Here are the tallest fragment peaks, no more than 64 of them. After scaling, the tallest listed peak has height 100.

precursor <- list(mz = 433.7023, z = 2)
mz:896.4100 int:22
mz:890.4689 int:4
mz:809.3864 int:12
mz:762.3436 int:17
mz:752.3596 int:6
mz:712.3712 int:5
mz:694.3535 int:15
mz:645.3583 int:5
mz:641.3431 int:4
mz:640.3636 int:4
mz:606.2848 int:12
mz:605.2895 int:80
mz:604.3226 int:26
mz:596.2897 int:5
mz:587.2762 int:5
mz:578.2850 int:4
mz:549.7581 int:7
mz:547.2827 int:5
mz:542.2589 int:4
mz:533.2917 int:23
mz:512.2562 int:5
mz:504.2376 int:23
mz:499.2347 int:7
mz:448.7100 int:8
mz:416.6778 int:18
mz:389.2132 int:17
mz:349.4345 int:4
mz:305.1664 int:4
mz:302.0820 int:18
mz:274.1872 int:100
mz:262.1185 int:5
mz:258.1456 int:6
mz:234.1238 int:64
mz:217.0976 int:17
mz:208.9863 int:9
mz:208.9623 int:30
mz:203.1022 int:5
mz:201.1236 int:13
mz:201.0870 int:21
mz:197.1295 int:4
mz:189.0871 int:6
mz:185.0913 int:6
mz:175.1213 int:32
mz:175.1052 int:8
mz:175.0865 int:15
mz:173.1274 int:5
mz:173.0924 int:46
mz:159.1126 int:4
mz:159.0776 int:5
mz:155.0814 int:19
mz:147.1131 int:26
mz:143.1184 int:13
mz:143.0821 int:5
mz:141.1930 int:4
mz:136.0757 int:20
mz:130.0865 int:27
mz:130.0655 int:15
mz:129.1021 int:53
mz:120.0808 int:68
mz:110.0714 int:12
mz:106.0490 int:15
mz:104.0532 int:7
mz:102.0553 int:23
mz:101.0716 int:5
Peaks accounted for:
120.0808  imm(F)
175.1213  y(1)
234.1238  a(2)
262.1185  b(2)
274.1872  y(2)
389.2132  y(3)
504.2376  y(4)
587.2762  y(5)-H2O
605.2895  y(5)
752.3596  y(6)
What it could be:
1) NFTDDVR (near certain)
Cleavages seen: 6 of 6 | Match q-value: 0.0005 | Taxon: Liquorilactobacillus hordei | Residues whose order the peaks leave open: none

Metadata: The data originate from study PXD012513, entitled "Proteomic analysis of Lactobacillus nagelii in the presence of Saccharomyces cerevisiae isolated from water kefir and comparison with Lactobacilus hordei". The sample: organism: Liquorilactobacillus hordei; strain: TMW 1.1822; material: whole culture cells; treatment: none (single culture); time: 10 hour; medium: water kefir medium. Protease: trypsin. Recorded with HCD fragmentation (instrument: Q Exactive HF).